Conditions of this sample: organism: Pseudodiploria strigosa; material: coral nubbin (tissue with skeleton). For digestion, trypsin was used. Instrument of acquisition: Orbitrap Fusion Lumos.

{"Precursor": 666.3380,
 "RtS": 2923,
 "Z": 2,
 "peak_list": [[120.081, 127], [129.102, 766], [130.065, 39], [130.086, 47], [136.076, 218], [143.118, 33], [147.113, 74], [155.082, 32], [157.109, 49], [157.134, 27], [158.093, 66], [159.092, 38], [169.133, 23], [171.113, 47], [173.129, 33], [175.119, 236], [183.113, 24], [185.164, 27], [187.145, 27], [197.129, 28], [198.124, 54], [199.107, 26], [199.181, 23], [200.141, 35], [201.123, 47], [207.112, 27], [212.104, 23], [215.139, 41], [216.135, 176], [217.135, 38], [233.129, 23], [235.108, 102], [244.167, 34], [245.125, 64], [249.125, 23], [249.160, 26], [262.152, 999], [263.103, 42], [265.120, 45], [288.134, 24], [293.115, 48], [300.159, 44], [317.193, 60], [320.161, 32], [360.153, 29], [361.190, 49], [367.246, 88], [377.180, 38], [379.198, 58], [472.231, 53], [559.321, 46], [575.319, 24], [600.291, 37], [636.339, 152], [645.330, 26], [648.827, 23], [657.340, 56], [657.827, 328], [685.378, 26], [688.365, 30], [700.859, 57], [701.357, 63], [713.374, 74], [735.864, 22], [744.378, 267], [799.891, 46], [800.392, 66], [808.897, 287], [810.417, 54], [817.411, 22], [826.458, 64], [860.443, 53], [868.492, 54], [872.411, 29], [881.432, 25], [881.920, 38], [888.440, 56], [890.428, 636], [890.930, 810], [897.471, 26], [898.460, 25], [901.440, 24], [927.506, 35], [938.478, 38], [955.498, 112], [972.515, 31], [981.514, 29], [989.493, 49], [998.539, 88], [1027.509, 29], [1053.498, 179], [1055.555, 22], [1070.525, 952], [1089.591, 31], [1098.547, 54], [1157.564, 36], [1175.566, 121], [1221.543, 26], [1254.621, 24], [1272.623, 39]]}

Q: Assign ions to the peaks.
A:
y1 +R	175.119
y2 +S	262.152
y3 +D	377.180
y7	860.443
y8 +E	989.493
y9 +W	1175.566
b3 +RWE	472.231
b4 +Q	600.291
b5 +L	713.374
b6 +L	826.458
b7 +E	955.498
b8 +D	1070.525
b9 +S	1157.564
y1-H2O	157.109
y1-NH3	158.093
y2-NH3	245.125
y3-NH3	360.153
b7-NH3	938.478
b8-NH3	1053.498
a5	685.378
a7	927.506
prec-H2O++	657.340
prec-NH3++	657.827
Imm-W	159.092

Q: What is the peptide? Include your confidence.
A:
  RWEQLLEDSR 99%
Likely co-fragmented peptide: SKYESEGVARAEELEAAR (3+, m/z 665.67): b2 216.135, y3 317.193, b3 379.198, y5 559.321, y6 688.365, y7 817.411, y8 888.440